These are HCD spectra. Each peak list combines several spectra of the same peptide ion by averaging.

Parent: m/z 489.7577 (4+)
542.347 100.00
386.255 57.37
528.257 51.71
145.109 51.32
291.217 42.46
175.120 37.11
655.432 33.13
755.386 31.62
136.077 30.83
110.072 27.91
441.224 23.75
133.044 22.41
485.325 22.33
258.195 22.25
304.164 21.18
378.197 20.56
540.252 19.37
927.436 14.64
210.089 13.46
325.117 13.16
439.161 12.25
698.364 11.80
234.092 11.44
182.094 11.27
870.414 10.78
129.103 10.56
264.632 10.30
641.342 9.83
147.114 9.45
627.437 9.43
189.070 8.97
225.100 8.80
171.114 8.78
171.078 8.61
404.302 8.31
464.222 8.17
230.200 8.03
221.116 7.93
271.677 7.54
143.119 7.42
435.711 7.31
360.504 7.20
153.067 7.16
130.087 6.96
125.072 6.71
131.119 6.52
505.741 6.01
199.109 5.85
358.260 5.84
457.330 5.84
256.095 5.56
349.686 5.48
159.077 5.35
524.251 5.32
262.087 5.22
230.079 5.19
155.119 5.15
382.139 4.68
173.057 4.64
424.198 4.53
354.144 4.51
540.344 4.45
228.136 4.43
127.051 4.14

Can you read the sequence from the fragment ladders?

Precursor neutral mass is 1955.002 Da (m/z 489.7577, charge state 4+).

Reading the y ions from the C-terminus, with water plus a proton (19.018) as the start:
y1 175.120: +156.102 = R
y2 304.164: +129.044 = E
y3 441.224: +137.060 = H
y4 528.257: +87.033 = S
y5 641.342: +113.085 = L/I
y6 698.364: +57.022 = G
y7 755.386: +57.022 = G
y8 870.414: +115.028 = D
y9 927.436: +57.022 = G
Difference between MH+ and the last y ion: 1028.57 = a gap, left open

b ions: N-terminus first, starting mass one proton (1.007):
b1 258.195: +257.188 = L/I with the terminal +144.10
b2 386.255: +128.060 = Q
b3 485.325: +99.070 = V
b4 542.347: +57.022 = G
b5 655.432: +113.085 = L/I

Joining the ladders at b 655.432 and y 927.436: 374.15 = a gap, left open

Sequence with mass gaps: (itraq4)-LQVGL[374.15]GDGGLSHER. Each L may be isoleucine.

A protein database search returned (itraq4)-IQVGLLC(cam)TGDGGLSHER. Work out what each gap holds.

374.15: LC(cam)T, 374.162 by calculation
Total: 1955.002 Da calculated, 1955.002 Da from the precursor.

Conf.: secure
Fragment annotation: 110.072 -> immonium H | 133.044 -> immonium C(cam) | 143.119 -> int. GL-CO | 145.109 -> tag ion | 159.077 -> int. TG | 171.114 -> int. GL | 173.057 -> int. GD | 175.120 -> y1+ | 221.116 -> y3++ | 225.100 -> int. SH | 228.136 -> int. QV | 230.079 -> int. GDG | 230.200 -> a1+ | 234.092 -> int. C(cam)T-CO | 258.195 -> b1+ | 262.087 -> int. C(cam)T | 264.632 -> y4++ | 304.164 -> y2+ | 349.686 -> y6++ | 354.144 -> int. SHE | 358.260 -> a2+ | 378.197 -> y7++ | 386.255 -> b2+ | 424.198 -> y3-NH3+ | 435.711 -> y8++ | 441.224 -> y3+ | 457.330 -> a3+ | 464.222 -> y9++ | 485.325 -> b3+ | 505.741 -> y10-H2O++ | 528.257 -> y4+ | 542.347 -> b4+ | 627.437 -> a5+ | 641.342 -> y5+ | 655.432 -> b5+ | 698.364 -> y6+ | 755.386 -> y7+ | 870.414 -> y8+ | 927.436 -> y9+